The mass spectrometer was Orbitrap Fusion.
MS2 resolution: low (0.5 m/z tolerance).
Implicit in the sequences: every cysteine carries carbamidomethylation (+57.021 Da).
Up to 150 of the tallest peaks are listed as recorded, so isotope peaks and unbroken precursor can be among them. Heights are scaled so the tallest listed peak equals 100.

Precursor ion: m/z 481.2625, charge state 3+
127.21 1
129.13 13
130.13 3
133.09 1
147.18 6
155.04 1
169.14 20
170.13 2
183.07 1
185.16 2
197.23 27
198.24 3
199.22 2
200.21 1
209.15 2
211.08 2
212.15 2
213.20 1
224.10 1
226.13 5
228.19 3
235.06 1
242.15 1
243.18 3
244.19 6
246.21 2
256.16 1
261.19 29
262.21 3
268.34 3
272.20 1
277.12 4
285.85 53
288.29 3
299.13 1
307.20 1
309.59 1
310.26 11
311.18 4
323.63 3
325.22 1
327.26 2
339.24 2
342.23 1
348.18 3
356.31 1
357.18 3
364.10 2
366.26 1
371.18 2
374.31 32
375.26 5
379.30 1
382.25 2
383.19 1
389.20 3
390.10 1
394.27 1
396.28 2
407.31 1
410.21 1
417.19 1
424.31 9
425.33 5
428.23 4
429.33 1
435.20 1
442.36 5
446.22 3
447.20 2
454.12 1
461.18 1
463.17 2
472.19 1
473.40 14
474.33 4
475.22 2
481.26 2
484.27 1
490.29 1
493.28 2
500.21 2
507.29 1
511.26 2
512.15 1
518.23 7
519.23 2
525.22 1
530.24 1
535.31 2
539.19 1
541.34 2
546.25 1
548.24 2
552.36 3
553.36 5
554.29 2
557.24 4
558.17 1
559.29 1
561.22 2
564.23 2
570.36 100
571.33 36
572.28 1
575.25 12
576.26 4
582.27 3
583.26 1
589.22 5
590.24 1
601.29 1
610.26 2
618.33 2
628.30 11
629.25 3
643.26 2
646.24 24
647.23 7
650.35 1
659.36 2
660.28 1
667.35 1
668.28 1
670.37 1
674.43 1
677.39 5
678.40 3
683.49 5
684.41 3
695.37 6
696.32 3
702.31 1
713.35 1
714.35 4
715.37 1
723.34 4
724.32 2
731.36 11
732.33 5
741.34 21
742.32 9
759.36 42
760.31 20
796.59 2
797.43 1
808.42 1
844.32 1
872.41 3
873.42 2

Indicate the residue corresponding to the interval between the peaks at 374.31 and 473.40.
The gap comes to 99.09. The residue that fits is valine (V), residue mass 99.07.

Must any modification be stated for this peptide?
Yes, list oxidation on M5.

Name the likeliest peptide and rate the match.
GPGSM[Oxidation]EALIPVINK, 0.99

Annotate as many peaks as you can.
570.36 = y5, 285.85 = y5^2+, 759.36 = b8, 571.33 = y5 M+1, 374.31 = y3, 261.19 = y2, 646.24 = b7, 741.34 = b8-18, 760.31 = b8 M+1, 473.40 = y4, 129.13 = y1-18, 575.25 = b6, 628.30 = b7-18, 731.36 = a8, 742.32 = b8-18 M+1, 647.23 = b7 M+1, 244.19 = y2-17, 147.18 = y1, 375.26 = y3 M+1, 553.36 = y5-17, 683.49 = y6, 557.24 = b6-18, 474.33 = y4 M+1, 576.26 = b6 M+1, 446.22 = b5, 629.25 = b7-18 M+1, 243.18 = y2-18, 323.63 = b7^2+, 872.41 = b9, 552.36 = y5-18, 873.42 = b9 M+1, 554.29 = y5-17 M+1, 558.17 = b6-18 M+1

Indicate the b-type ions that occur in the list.
b5, b6, b7, b8 and b9.